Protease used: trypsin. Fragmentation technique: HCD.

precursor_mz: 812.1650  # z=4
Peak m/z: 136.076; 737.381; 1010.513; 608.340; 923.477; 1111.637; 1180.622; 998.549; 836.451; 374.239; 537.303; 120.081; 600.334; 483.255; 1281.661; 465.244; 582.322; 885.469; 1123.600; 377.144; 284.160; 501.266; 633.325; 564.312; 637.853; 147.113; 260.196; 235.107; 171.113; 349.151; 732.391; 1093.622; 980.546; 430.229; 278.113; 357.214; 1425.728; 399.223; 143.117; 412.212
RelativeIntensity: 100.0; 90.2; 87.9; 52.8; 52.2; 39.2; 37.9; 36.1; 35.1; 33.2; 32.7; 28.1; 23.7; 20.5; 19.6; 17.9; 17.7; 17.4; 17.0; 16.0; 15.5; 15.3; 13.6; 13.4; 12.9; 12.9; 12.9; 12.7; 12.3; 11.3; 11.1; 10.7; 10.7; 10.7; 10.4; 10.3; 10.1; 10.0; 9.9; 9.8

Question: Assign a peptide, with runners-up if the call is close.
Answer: STLGAAVLN(deam)GLLYAVGGFDGSTGLSSVEAYNIK
Assignment confidence: near certain, 99%

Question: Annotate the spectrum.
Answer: 120.08 (immonium F), 136.08 (immonium Y), 143.12 (internal-LG-CO), 147.11 (y_1), 171.11 (internal-LG), 235.11 (internal-YA), 260.20 (y_2), 278.11 (internal-YN), 284.16 (b_3-H2O), 349.15 (internal-AYN), 357.21 (y_3-NH3), 374.24 (y_3), 377.14 (internal-GGFD), 399.22 (internal-AVLN(deam)), 430.23 (b_5), 483.26 (b_6-H2O), 501.27 (b_6), 537.30 (y_4), 582.32 (b_7-H2O), 600.33 (b_7), 608.34 (y_5), 737.38 (y_6), 836.45 (y_7), 885.47 (b_10), 923.48 (y_8), 980.55 (b_11-H2O), 998.55 (b_11), 1010.51 (y_9), 1093.62 (b_12-H2O), 1111.64 (b_12), 1123.60 (y_10), 1180.62 (y_11), 1281.66 (y_12), 1425.73 (y_14)

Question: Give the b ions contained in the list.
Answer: b5, b6, b7, b10, b11 and b12.

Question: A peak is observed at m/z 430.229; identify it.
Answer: The ion b_5 accounts for m/z 430.229: the first 5 residues (STLGA), charge 1+.

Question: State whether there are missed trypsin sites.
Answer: Missed sites: 0.